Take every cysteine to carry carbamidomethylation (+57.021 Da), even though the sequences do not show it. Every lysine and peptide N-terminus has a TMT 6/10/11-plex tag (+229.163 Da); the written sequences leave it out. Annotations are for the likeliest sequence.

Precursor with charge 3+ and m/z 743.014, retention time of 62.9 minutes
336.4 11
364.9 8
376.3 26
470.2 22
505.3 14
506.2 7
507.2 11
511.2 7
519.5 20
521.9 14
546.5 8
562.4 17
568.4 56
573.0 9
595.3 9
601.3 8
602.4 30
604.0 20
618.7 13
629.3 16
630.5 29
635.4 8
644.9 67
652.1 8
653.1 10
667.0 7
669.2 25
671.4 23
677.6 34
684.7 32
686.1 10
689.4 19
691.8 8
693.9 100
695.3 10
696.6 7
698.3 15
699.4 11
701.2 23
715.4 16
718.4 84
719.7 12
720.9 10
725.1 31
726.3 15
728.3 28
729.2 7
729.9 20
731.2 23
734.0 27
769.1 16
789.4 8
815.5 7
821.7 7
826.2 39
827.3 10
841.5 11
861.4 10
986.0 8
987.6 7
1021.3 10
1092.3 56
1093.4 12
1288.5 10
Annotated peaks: 376.3 y1, 505.3 y2, 602.4 y3, 769.1 y4, 826.2 y5, 470.2 y6^2, 568.4 y8^2, 604.0 y9^2, 696.6 y11^2, 1021.3 b7, 1092.3 b8, 1288.5 b10, 644.9 b10^2, 701.2 b11^2, 729.9 b12^2, 671.4 y4-H3PO4, 728.3 y5-H3PO4, 364.9 y5-H3PO4^2, 841.5 y6-H3PO4, 519.5 y8-H3PO4^2, 511.2 b3-H3PO4, 729.2 y5-H3PO4+i, 827.3 y5+i, 1093.4 b8+i
Likeliest peptide: DPS[Phospho]PEADAPVLGS[Phospho]PEK, 99%
Molecular formula: C85[13C]8H151N19[15N]2O37P2 | Theoretical neutral mass: 2226.0264 Da | Intensity explained: 43% | Bond coverage: 9 of 15 | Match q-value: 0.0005

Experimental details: The sample is from Homo sapiens. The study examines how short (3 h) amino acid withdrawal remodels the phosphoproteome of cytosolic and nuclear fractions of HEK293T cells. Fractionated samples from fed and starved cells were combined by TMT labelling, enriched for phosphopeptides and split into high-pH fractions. Nuclear/cytosolic fractionation; LysC/trypsin digestion, TMT labelling and pooling, Fe-NTA phosphopeptide enrichment, high-pH reversed-phase fractionation (6 fractions); nanoLC on Accucore150 C18, Orbitrap Fusion Lumos, SPS-MS3 TMT. Sample conditions: strain: HEK293T; material: cells; extract: phosphopeptide enrichment (Fe-NTA); fraction: 2. The digestion used trypsin. Fragmentation: CID; instrument: Orbitrap Fusion Lumos. Fragment tolerance: 0.5 m/z.